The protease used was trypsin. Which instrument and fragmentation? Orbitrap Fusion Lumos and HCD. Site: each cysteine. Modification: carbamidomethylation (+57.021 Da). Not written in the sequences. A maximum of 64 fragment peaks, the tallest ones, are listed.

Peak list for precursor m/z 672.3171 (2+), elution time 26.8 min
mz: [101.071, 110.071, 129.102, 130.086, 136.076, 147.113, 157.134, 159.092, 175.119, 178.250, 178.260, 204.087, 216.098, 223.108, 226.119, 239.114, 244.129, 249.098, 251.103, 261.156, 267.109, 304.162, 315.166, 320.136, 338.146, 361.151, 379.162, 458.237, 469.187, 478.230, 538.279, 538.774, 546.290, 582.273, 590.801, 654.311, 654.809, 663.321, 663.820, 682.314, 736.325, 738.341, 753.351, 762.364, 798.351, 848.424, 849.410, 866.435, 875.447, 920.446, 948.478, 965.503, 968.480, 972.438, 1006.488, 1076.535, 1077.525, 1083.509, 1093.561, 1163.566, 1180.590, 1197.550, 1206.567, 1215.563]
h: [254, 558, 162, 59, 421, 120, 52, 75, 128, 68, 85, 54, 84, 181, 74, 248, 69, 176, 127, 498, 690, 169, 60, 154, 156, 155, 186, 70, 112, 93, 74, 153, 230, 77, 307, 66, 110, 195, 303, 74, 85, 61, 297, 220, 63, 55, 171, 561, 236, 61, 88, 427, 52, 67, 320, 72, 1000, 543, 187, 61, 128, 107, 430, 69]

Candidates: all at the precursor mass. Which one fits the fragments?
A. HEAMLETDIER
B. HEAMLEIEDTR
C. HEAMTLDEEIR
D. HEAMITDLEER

Answer D: HEAMITDLEER. Per candidate, the matched b and y ions number 11 for A, 10 for B, 10 for C and 13 for D.

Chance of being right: 0.99
Interpreted peaks: H immonium (110.071), y1 (175.119), a2 (239.114), b2-H2O (249.098), b2 (267.109), y2 (304.162), b3-H2O (320.136), b3 (338.146), b4 (469.187), y4 (546.290), b5 (582.273), y6 (762.364), b7 (798.351), y7 (875.447), y8 (1006.488), y9 (1077.525), y10 (1206.567)